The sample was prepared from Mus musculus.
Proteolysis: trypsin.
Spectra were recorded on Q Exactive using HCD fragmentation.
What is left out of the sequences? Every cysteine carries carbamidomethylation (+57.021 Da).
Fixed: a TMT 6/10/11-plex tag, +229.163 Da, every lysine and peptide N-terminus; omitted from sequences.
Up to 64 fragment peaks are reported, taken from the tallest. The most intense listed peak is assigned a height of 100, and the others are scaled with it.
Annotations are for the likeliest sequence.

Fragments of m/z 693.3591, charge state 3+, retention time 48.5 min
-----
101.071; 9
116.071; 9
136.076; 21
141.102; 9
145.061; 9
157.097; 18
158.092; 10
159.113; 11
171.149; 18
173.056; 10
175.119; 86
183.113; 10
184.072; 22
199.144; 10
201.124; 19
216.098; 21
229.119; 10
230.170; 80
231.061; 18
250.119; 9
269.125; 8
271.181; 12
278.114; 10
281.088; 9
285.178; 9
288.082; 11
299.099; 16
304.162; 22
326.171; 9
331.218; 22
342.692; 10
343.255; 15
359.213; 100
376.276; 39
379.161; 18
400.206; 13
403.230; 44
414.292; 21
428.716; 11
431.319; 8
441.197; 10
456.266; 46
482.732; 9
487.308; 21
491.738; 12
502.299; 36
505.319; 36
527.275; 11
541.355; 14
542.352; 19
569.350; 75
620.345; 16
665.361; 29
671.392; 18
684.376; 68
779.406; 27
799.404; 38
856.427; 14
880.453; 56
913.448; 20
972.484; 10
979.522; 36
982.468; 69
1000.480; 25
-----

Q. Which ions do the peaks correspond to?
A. 175.12 -> y1 +R | 304.16 -> y2 +E | 403.23 -> y3 +V | 502.30 -> y4 +V | 665.36 -> y5 +Y | 779.41 -> y6 +N | 880.45 -> y7 +T | 979.52 -> y8 +V | 359.21 -> b1 +E | 456.27 -> b2 +P | 569.35 -> b3 +L | 684.38 -> b4 +D | 799.40 -> b5 +D | 856.43 -> b6 +G | 913.45 -> b7 +G | 1000.48 -> b8 +S | 158.09 -> y1-NH3 | 982.47 -> b8-H2O | 331.22 -> a1 | 541.36 -> a3 | 972.48 -> a8 | 145.06 -> GS internal | 171.15 -> VV-CO internal | 173.06 -> DG internal | 183.11 -> VT-H2O internal | 199.14 -> VV internal | 201.12 -> VT internal | 216.10 -> TN internal | 229.12 -> LD internal | 231.06 -> DD internal | 250.12 -> NY-CO internal | 278.11 -> NY internal | 288.08 -> DDG internal | 326.17 -> PLD internal | 379.16 -> TNY internal | 441.20 -> PLDD internal | 136.08 -> Imm-Y | 230.17 -> tag ion

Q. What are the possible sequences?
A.
1. EPLDDGGSVVTNYVVER [secure, 99%]

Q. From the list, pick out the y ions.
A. y1, y2, y3, y4, y5, y6, y7 and y8.

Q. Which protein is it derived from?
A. Titin (Ttn, A2ASS6), residues 19121 to 19137.

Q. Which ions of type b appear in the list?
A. b1, b2, b3, b4, b5, b6, b7 and b8.